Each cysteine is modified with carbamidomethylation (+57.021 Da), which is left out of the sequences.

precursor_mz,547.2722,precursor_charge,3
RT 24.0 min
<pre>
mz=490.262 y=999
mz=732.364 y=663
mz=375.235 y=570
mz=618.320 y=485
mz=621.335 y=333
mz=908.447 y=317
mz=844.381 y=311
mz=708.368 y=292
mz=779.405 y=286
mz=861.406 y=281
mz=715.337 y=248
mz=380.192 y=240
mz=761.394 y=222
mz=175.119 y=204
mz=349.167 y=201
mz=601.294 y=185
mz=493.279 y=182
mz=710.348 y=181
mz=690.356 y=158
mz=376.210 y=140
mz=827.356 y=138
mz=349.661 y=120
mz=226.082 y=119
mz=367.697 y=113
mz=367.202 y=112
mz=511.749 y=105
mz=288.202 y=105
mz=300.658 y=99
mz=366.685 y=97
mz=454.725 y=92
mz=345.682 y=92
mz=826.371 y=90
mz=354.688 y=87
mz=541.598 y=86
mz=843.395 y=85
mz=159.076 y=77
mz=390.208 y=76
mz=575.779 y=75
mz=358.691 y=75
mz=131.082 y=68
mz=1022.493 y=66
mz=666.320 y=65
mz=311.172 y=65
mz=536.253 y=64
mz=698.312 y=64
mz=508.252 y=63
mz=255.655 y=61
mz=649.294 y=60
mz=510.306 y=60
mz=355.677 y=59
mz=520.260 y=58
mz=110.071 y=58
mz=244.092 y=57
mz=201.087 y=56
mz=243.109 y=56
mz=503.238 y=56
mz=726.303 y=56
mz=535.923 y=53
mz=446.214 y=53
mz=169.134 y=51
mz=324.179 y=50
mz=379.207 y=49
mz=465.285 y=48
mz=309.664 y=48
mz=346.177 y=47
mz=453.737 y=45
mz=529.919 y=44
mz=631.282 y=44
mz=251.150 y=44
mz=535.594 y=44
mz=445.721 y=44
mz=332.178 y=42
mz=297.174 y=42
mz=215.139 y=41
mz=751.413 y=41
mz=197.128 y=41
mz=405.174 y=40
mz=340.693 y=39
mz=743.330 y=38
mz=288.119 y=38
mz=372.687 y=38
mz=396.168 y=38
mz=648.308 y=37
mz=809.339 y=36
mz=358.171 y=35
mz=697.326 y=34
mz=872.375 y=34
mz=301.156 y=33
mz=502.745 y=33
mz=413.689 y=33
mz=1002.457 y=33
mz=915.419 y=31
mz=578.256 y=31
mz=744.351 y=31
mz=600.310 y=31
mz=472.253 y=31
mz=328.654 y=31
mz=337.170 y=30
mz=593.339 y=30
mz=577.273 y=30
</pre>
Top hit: LEHLQSAENQDSLR
ID confidence: 99%
Alternatives: -
Formula: C67H110N22O26; Explained intensity: 75%
Identified fragments: 175.119 -> y1, 288.202 -> y2, 375.235 -> y3, 490.262 -> y4, 618.320 -> y5, 309.664 -> y5^2, 732.364 -> y6, 366.685 -> y6^2, 861.406 -> y7, 380.192 -> b3, 493.279 -> b4, 621.335 -> b5, 311.172 -> b5^2, 708.368 -> b6, 354.688 -> b6^2, 779.405 -> b7, 390.208 -> b7^2, 908.447 -> b8, 454.725 -> b8^2, 1022.493 -> b9, 511.749 -> b9^2, 575.779 -> b10^2, 472.253 -> y4-18, 600.310 -> y5-18, 601.294 -> y5-17, 300.658 -> y5-18^2, 715.337 -> y6-17, 358.171 -> y6-17^2, 843.395 -> y7-18, 844.381 -> y7-17, 915.419 -> y8-17, 1002.457 -> y9-17, 690.356 -> b6-18, 345.682 -> b6-18^2, 346.177 -> b6-17^2, 761.394 -> b7-18, 445.721 -> b8-18^2, 446.214 -> b8-17^2, 502.745 -> b9-18^2, 503.238 -> b9-17^2, 215.139 -> a2, 465.285 -> a4, 593.339 -> a5, 751.413 -> a7, 541.598 -> prec-17^3, 131.082 -> int. SA-28, 159.076 -> int. SA, 201.087 -> int. AE, 226.082 -> int. EN-18, 243.109 -> int. NQ, 244.092 -> int. EN, 251.150 -> int. HL, 288.119 -> int. SAE, 379.207 -> int. HLQ, 508.252 -> int. EHLQ, 110.071 -> H immonium

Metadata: Recorded for this sample: run type: standard. Peptides were fragmented with HCD. Sample: chemically synthesised peptides.